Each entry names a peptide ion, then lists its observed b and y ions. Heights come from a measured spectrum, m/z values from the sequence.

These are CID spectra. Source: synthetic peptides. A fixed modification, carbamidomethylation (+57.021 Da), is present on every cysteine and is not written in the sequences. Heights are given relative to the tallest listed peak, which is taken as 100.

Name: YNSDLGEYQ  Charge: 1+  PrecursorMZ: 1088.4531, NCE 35
310.14	3	y2
365.15	1	b3
480.17	5	b4
496.20	7	y4
593.26	9	b5
609.29	17	y5
650.28	5	b6
724.31	7	y6
779.32	57	b7
811.35	18	y7
925.39	69	y8
942.38	100	b8

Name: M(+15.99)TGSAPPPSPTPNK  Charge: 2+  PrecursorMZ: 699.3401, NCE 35
249.09	6	b2
306.11	2	b3
358.21	4	y3
393.14	3	b4
464.18	15	b5
467.75	5	y9^2
556.31	6	y5
561.23	1	b6
658.29	3	b7
740.39	2	y7
837.45	7	y8
842.37	4	b9
934.50	100	y9
1005.54	9	y10
1040.47	5	b11
1092.57	4	y11
1149.59	6	y12
1251.57	1	b13

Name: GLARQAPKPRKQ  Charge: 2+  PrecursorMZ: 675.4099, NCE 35
275.17	1	y2
398.25	4	b4
411.75	1	b8^2
526.31	2	b5
528.33	6	y4
538.33	16	b10^2
554.84	3	y9^2
590.36	2	y10^2
597.35	6	b6
602.38	100	b11^2
753.47	10	y6
822.49	9	b8
824.51	6	y7
919.55	1	b9
952.57	8	y8
1075.65	3	b10

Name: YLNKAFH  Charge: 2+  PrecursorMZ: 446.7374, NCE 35
156.08	21	y1
277.15	21	b2
303.15	8	y2
308.66	15	y5^2
365.21	19	y6^2
374.18	14	y3
391.20	6	b3
502.28	13	y4
519.29	3	b4
590.33	4	b5
616.32	100	y5
729.40	8	y6
737.40	30	b6

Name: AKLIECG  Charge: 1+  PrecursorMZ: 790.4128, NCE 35
236.07	9	y2
313.22	11	b3
365.11	20	y3
426.31	73	b4
478.20	16	y4
555.35	100	b5
591.28	39	y5
715.38	83	b6
719.38	9	y6

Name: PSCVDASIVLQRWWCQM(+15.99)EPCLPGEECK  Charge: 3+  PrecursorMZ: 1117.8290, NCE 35
345.12	3	b3
436.19	6	y3
444.19	7	b4
545.24	3	y9^2
559.22	16	b5
565.23	3	y4
622.25	5	y5
630.26	13	b6
663.85	2	b12^2
683.28	3	y11^2
717.29	6	b7
719.30	97	y6
747.31	3	y12^2
756.89	2	b13^2
827.32	14	y13^2
830.37	6	b8
832.39	14	y7
849.92	5	b14^2
920.36	10	y14^2
929.44	11	b9
992.42	3	y8
993.97	7	b16^2
1013.40	13	y15^2
1042.52	7	b10
1067.49	13	b17^2
1089.47	100	y9
1091.45	51	y16^2
1132.01	17	b18^2
1155.48	21	y17^2
1170.58	6	b11
1180.53	10	b19^2
1212.02	61	y18^2
1218.51	14	y10
1260.55	17	b20^2
1261.56	97	y19^2
1317.09	81	b21^2
1318.10	59	y20^2
1326.68	13	b12
1361.62	62	y21^2
1365.55	25	y11
1394.13	3	b23^2
1397.13	75	y22^2
1454.65	83	y23^2
1458.65	10	b24^2
1493.61	7	y12
1504.18	40	y24^2
1512.76	11	b13
1523.17	12	b25^2
1584.20	33	y25^2
1603.19	3	b26^2
1627.71	16	y26^2
1653.64	12	y13
1698.84	14	b14
1839.72	3	y14
1858.87	2	b15